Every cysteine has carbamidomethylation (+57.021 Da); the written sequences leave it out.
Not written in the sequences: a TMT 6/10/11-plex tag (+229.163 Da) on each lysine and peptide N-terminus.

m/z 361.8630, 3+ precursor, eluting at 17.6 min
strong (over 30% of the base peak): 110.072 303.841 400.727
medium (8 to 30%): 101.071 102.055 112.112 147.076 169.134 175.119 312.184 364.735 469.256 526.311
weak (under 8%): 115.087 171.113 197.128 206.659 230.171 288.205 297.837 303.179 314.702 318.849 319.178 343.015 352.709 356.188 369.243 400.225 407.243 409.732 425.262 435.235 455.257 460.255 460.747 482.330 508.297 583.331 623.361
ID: RIEGDHQ (40%) / RLEGDHQ (40%) / another sequence or form (20%)
Peaks accounted for (first sequence): 400.727 [b5(2+)]; 110.072 [H immonium]; 147.076 [y1]; 101.071 [Q immonium]; 469.256 [b6(2+)]; 102.055 [E immonium]; 356.188 [precursor-NH3(3+)]; 460.255 [b6-H2O(2+)]; 230.171 [tag ion]; 460.747 [b6-NH3(2+)]; 482.330 [b2-NH3]; 314.702 [b3(2+)]

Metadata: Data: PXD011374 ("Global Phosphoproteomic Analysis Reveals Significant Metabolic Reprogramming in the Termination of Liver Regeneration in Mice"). The sample was sourced from Mus musculus. The enzyme used for digestion was trypsin. Fragmentation by HCD; spectra measured on Q Exactive Plus.